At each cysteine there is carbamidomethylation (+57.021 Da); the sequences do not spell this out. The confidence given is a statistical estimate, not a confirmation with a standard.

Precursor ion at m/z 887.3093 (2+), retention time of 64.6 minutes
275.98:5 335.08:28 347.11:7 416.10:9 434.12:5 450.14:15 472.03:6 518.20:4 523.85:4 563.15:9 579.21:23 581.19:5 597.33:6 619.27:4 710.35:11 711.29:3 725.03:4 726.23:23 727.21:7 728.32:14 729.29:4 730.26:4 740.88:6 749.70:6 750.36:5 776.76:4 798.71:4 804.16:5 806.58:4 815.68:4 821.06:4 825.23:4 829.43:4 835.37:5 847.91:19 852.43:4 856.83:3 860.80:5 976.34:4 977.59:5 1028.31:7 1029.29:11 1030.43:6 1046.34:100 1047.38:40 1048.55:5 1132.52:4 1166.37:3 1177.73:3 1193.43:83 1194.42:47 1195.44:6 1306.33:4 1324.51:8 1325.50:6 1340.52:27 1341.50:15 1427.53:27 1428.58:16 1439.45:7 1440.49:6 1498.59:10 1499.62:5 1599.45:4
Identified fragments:
b2: 275.98
y2: 335.08
b3: 347.11
b4-H2O: 416.10
b4: 434.12
y3: 450.14
y7^2: 523.85
b5-H2O: 563.15
y4: 579.21
b5: 581.19
y8^2: 597.33
b6-H2O: 710.35
b6-H2O isotope: 711.29
y5: 726.23
y5 isotope: 727.21
b6: 728.32
b6 isotope: 729.29
y11^2: 749.70
y7-H2O: 1028.31
y7-NH3: 1029.29
y7: 1046.34
y7 isotope: 1047.38
y8: 1193.43
y8 isotope: 1194.42
b9: 1195.44
b10: 1324.51
b10 isotope: 1325.50
y9: 1340.52
y9 isotope: 1341.50
y10: 1427.53
y10 isotope: 1428.58
b11: 1439.45
b11 isotope: 1440.49
y11: 1498.59
y11 isotope: 1499.62
b12: 1599.45
Interpretation: DCASFFCCFEDCR, probability 99%
Elemental formula: C72H100N20O25S4
Calculated monoisotopic mass: 1772.6051 Da
Precursor mass error: -0.6 ppm
Share of listed intensity explained: 82%
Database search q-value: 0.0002

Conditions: The study covers Mus musculus and Rattus norvegicus. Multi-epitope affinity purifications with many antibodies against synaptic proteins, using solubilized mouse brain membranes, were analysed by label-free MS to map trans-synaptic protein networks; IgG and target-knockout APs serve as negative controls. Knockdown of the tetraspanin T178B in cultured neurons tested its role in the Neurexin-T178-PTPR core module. Sample conditions: material: brain membrane fraction; treatment: affinity purification with anti-GBRA1; method: Orbitrap Elite, CID top10. Protease for the digest: trypsin. MS2 resolution: low (0.5 m/z tolerance).